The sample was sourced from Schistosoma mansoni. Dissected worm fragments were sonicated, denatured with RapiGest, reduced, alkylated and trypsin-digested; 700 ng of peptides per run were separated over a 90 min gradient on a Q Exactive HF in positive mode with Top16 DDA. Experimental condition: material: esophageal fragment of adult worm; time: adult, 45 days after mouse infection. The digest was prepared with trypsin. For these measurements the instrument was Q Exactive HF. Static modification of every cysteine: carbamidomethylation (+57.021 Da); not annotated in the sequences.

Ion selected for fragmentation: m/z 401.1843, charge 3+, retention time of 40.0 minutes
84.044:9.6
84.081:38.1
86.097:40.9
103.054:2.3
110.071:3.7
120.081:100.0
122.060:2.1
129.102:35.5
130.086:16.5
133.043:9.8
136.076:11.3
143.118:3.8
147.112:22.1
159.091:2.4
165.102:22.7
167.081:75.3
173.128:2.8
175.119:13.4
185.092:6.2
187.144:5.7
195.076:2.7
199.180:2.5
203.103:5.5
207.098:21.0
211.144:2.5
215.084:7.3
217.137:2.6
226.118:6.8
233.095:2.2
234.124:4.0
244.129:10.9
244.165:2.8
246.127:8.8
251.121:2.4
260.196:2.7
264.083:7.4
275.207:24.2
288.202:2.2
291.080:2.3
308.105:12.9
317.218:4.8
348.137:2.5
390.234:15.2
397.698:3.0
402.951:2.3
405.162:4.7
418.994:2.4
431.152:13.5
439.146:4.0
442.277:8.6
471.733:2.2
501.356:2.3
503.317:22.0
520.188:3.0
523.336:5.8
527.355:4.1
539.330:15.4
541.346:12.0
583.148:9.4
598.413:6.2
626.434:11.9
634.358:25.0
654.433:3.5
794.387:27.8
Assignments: immonium F = 120.081 | immonium L/I = 86.097 | immonium K-NH3 = 84.081 | y1-H2O = 129.102 | y6 = 794.387 | y5 = 634.358 | y2 = 275.207 | y1 = 147.112 | y4 = 503.317 | y1-NH3 = 130.086 | y3 = 390.234 | immonium C(cam) = 133.043 | immonium E-H2O = 84.044 | int. CMI = 405.162 | int. MFC = 439.146 | int. CMID = 520.188 | y6++ = 397.698 | a2 = 233.095
Candidates, best first:
1. EMFCMIDKK	99%
Molecular formula: C51H84N12O15S3
Mass error: -2.5 ppm
Backbone bonds with an ion: 6 of 8
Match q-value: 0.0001
Protein match: Putative calmodulin-3 (CaM-3) (G4VR86)
Position in protein: 8-16
Protein's organism: Schistosoma mansoni
Order taken from the database: E1-F3